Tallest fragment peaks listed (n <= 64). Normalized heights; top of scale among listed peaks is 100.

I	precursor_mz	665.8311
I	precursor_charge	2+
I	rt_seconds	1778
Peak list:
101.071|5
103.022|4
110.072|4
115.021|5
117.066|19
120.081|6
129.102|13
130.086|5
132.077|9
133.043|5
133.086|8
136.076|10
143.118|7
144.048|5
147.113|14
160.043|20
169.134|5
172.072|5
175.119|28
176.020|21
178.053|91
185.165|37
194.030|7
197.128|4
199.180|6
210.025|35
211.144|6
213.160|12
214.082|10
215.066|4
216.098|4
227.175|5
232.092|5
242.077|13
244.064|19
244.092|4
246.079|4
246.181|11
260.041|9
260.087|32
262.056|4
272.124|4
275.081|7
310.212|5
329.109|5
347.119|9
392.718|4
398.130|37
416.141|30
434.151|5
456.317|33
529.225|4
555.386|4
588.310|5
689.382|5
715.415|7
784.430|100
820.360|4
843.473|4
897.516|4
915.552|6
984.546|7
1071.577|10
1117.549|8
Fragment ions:
y1 175.119
y5 588.310
y7 784.430
y7++ 392.718
y8 897.516
y9 984.546
y10 1071.577
b2 260.087
b3 347.119
b4 434.151
b2-H2O 242.077
b3-H2O 329.109
b4-H2O 416.141
b5-H2O 529.225
a1 117.066
a2 232.092
int. IPV 310.212
Putative peptide: [Carbamidomethyl]-SDSSIPVANIDR (low); alternatively SD[Carbamidomethyl]SSIPVANIDR (very low)
The doubt is over which residue is modified.
Neutral mass: 1329.648 Da

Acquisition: Species sampled: Macrostomum lignano. Recorded for this sample: strain: DV1; material: adhesive footprints. The sample was digested using trypsin. The fragmentation method was HCD, and the measurements were made on Q Exactive.